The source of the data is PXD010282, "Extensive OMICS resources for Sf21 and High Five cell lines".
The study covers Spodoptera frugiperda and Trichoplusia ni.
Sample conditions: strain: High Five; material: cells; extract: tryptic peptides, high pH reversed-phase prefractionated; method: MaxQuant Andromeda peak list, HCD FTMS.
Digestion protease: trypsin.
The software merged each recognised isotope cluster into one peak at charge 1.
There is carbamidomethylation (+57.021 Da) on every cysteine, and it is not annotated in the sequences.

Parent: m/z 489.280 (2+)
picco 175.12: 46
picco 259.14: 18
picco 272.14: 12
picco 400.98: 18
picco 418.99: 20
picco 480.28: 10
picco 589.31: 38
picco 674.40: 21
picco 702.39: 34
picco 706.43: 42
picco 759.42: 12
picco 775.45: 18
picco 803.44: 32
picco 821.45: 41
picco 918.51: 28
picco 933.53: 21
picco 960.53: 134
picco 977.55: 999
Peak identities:
y1 175.12
y6 706.43
y7 821.45
b2 272.14
b5 589.31
b6 702.39
b7 803.44
y2-NH3 259.14
a6 674.40
a7 775.45
precursor-H2O(2+) 480.28
precursor 977.55
Proposed sequence: RDGLFITR
Confidence: high, 99%
Chemical formula: C43H72N14O12
Calculated mass: 976.5454 Da
Intensity explained: 85%
Measured neutral mass: 976.545 Da
Order taken from the database: G3-F5